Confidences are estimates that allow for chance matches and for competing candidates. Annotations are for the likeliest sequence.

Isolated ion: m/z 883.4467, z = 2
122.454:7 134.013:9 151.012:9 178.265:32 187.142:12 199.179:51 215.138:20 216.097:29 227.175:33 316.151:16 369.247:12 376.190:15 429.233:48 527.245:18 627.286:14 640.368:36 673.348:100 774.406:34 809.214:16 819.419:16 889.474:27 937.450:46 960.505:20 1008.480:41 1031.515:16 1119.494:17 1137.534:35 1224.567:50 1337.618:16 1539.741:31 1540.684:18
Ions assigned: 376.19 = y3 +NDK, 673.35 = y6 +PSL, 774.41 = y7 +T, 937.45 = y8 +Y, 1008.48 = y9 +A, 1137.53 = y10 +E, 1224.57 = y11 +S, 1539.74 = y14 +SDL, 227.18 = b2 +IL, 429.23 = b4 +SD, 199.18 = a2, 316.15 = internal LSD, 527.25 = internal PSLND
Ranked matches:
  ILSDLSEAYTPSLNDK, probability 99%
Modifications: none | Share of listed intensity explained: 61% | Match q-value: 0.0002 | Precursor neutral mass: 1764.879 Da | Order not fixed by the main ion series: S3-D4, P11-L13, N14-K16

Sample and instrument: Sample conditions: organism: Saccharomyces cerevisiae. Enzyme: trypsin. The method of fragmentation was HCD.